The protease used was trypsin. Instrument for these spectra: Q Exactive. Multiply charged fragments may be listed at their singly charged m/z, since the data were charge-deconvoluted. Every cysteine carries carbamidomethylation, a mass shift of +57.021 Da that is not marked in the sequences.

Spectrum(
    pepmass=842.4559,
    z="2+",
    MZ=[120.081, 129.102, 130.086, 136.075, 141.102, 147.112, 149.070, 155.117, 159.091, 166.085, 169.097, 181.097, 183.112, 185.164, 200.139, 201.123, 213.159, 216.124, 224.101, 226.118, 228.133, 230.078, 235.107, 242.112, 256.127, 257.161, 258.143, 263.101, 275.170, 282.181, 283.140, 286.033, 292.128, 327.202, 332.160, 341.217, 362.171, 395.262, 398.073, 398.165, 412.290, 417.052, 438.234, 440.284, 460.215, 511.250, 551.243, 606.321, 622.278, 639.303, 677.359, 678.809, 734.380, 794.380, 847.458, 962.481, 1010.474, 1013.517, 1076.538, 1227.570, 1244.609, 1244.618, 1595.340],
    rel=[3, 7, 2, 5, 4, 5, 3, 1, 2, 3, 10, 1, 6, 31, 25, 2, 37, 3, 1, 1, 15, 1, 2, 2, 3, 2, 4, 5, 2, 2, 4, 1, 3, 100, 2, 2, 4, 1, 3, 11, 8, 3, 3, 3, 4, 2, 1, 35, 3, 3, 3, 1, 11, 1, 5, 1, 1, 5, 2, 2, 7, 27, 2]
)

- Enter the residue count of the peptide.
  Its length is 16 residues.

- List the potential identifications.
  {"VINIPANDLGAPAYQK": "99%"}

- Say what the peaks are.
  129.102 y1-H2O | 130.086 y1-NH3 | 136.075 immonium Y | 141.102 PA-CO internal | 147.112 y1 | 169.097 PA internal | 185.164 a2 | 200.139 IN-CO internal | 213.159 b2 | 226.118 GAP internal | 228.133 IN internal | 230.078 ND internal | 235.107 AY internal | 257.161 y2-H2O | 258.143 y2-NH3 | 275.170 y2 | 282.181 IPA internal | 283.140 PAN internal | 292.128 YQ internal | 327.202 b3 | 332.160 PAY internal | 341.217 INI internal | 398.165 PAND internal | 412.290 a4 | 438.234 y3 | 440.284 b4 | 460.215 PAYQ internal | 511.250 PANDL internal | 606.321 y5 | 677.359 y6 | 734.380 y7 | 847.458 y8 | 962.481 y9 | 1076.538 y10 | 1244.618 y12

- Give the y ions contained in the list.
  y1, y2, y3, y5, y6, y7, y8, y9, y10 and y12.

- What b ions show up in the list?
  b2, b3 and b4.

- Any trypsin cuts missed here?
  The peptide contains none.